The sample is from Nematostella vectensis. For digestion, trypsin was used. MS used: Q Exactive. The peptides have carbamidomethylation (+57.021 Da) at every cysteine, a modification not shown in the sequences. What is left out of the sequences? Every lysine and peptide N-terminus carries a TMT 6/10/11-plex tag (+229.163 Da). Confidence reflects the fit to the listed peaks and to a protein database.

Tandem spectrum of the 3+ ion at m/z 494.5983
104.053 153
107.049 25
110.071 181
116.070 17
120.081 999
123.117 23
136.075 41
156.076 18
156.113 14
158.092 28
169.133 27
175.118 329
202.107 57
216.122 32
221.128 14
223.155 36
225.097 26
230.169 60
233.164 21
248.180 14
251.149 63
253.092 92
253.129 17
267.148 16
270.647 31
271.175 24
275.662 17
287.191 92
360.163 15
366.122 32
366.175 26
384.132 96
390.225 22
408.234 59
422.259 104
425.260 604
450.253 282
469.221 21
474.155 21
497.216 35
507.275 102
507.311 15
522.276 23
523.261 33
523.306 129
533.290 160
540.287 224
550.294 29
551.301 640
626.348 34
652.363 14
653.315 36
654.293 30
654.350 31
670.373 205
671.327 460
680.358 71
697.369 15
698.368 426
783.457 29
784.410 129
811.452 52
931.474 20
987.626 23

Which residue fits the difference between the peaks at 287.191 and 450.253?
The gap is 163.062, which matches tyrosine (Y), residue mass 163.063.

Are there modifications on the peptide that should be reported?
None.

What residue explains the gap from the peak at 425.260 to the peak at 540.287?
Peak-to-peak difference 115.027; matches aspartate (D), residue mass 115.027.

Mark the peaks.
[(104.053, "immonium M"), (110.071, "immonium H"), (120.081, "immonium F"), (136.075, "immonium Y"), (158.092, "y1-NH3"), (175.118, "y1"), (223.155, "internal HL-CO"), (225.097, "internal DH-CO"), (230.169, "intact tag"), (251.149, "internal HL"), (253.092, "internal DH"), (270.647, "y4++"), (271.175, "y2-NH3"), (287.191, "b1"), (366.175, "internal DHL"), (384.132, "internal MDH"), (408.234, "y3-NH3"), (422.259, "a2"), (425.260, "y3"), (450.253, "b2"), (497.216, "internal IMDH"), (522.276, "y4-H2O"), (523.261, "y4-NH3"), (523.306, "a3"), (533.290, "b3-H2O"), (540.287, "y4"), (551.301, "b3"), (653.315, "y5-H2O"), (670.373, "a4"), (671.327, "y5"), (680.358, "b4-H2O"), (698.368, "b4"), (783.457, "a5"), (784.410, "y6"), (811.452, "b5"), (931.474, "y7")]

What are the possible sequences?
- GYTFIMDHLR (prob. 0.99)